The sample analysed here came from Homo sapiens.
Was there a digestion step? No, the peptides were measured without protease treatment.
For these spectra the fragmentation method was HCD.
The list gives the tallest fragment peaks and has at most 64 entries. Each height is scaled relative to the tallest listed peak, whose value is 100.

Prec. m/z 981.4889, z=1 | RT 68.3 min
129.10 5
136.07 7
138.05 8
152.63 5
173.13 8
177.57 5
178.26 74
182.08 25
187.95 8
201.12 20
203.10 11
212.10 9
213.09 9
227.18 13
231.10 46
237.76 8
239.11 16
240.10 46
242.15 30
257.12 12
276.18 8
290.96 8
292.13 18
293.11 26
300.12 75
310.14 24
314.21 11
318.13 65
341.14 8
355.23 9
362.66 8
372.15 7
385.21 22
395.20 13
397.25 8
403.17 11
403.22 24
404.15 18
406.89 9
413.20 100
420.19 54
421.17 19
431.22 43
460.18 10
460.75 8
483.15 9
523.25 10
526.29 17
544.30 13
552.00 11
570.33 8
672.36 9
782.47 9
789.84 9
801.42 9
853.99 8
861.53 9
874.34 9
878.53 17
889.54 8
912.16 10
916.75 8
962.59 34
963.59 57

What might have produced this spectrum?
1. TESLIQQY: secure, 99%

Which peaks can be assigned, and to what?
Y immonium = 136.07; y1 = 182.08; a2 = 203.10; b2 = 231.10; y2-18 = 292.13; y2 = 310.14; internal-SLI = 314.21; b3 = 318.13; internal-LIQ = 355.23; a4 = 403.22; b4-18 = 413.20; y3-18 = 420.19; b4 = 431.22; b5-18 = 526.29; b5 = 544.30; b6 = 672.36